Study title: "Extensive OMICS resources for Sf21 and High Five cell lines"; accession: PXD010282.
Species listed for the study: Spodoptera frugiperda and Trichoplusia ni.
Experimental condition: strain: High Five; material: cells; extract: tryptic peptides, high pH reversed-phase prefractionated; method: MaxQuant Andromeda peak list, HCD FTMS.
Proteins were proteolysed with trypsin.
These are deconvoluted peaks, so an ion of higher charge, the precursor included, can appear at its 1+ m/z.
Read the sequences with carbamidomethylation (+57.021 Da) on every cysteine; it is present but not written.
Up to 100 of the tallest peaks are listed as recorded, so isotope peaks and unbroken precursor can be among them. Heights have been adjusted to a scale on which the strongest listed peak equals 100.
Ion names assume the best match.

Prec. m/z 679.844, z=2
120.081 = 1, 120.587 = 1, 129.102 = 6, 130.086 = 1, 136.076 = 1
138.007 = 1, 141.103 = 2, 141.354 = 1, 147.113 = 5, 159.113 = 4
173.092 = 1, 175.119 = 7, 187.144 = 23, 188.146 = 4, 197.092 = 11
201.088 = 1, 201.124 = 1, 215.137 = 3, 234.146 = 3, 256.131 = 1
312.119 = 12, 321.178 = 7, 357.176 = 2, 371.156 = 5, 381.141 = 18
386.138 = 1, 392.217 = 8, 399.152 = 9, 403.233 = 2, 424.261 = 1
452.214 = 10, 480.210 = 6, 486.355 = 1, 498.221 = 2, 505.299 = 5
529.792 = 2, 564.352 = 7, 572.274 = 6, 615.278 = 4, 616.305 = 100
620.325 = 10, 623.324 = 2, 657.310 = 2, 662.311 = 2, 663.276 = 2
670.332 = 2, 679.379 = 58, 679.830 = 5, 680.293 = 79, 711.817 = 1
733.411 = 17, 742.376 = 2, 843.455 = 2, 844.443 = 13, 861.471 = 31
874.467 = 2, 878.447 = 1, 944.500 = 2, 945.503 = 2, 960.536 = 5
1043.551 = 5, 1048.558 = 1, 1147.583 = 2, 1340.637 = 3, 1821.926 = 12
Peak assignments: [(147.113, "y(1) +K"), (234.146, "y(2) +S"), (321.178, "y(3) +S"), (392.217, "y(4) +A"), (505.299, "y(5) +I"), (620.325, "y(6) +D"), (733.411, "y(7) +L"), (861.471, "y(8) +Q"), (960.536, "y(9) +V"), (197.092, "b(2) +VN(-17.03)"), (312.119, "b(3) +D"), (399.152, "b(4) +S"), (498.221, "b(5) +V"), (129.102, "y(1)-H2O"), (130.086, "y(1)-NH3"), (843.455, "y(8)-H2O"), (844.443, "y(8)-NH3"), (381.141, "b(4)-H2O"), (480.210, "b(5)-H2O"), (371.156, "a(4)"), (357.176, "internal-QLD")]
Likeliest peptide: VN(-17.03)DSVQLDIASSK
Match confidence: moderate, 75%